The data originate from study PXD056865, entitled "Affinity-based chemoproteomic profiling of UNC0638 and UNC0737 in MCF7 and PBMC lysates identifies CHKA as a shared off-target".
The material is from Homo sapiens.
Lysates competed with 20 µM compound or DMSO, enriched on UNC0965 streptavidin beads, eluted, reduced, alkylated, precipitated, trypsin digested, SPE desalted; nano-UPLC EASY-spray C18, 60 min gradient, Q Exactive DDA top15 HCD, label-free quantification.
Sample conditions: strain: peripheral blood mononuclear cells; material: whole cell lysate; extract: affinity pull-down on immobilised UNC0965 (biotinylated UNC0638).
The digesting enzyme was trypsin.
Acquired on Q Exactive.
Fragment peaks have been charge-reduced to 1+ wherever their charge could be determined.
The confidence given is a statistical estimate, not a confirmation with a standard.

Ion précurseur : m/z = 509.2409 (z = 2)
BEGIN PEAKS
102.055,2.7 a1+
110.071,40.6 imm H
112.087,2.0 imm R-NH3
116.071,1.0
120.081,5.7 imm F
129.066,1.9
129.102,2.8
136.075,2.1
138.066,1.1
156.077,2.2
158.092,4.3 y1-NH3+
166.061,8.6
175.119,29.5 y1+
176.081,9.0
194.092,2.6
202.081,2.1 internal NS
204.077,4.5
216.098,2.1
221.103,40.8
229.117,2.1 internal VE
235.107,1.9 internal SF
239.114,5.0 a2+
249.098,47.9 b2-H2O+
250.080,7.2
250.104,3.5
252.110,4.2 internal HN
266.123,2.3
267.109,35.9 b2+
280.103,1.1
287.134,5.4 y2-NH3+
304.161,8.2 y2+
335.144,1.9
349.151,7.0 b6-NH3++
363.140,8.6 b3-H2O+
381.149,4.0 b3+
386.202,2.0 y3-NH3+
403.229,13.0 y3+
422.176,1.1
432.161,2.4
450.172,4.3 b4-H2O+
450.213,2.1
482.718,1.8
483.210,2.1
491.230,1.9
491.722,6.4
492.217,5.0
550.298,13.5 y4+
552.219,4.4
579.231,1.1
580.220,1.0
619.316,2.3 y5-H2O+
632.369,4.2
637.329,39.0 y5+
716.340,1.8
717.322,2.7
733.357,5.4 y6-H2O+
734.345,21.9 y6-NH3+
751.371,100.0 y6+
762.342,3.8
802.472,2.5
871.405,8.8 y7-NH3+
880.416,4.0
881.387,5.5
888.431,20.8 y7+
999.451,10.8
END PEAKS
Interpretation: EHNSFVER
Estimated confidence: 0.99
Competing matches: -
Mass error: -0.3 ppm
Cleavages seen: 7 of 7
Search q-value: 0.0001
Source protein: Protein-arginine deiminase type-4 (PADI4, Q9UM07)
Protein positions: 537-544
Order not fixed by the main ion series: none